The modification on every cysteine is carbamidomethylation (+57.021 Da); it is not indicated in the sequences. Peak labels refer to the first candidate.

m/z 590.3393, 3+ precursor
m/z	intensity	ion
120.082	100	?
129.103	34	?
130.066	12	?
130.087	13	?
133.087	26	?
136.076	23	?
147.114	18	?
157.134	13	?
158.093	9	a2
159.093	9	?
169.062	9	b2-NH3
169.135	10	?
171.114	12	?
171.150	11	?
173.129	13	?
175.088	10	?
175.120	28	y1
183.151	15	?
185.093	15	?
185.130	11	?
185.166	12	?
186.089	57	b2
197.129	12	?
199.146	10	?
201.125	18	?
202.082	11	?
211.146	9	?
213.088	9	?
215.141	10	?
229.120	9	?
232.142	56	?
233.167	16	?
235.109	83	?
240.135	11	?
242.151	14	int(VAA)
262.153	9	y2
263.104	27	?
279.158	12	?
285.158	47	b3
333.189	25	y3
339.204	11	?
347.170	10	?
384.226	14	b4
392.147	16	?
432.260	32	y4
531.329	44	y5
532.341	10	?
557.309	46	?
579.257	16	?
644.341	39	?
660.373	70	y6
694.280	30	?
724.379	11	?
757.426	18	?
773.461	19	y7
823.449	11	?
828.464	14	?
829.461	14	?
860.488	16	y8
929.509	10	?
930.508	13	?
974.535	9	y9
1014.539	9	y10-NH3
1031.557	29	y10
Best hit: ANVVVAALGNSLEVVASR [high]
PTMs: none | Formula: C76H133N23O25 | Calculated monoisotopic mass: 1767.9843 Da | Mass error: +6.6 ppm | Share of listed intensity explained: 32% | Cleavages seen: 13 of 17

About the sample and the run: Organism of origin: Arabidopsis thaliana. Sample conditions: strain: Col-0; genotype: wild type; material: seedlings (cotyledons); treatment: lincomycin; time: 6 days after sowing; extract: soluble protein fraction. Protease: trypsin. Acquired on Q Exactive.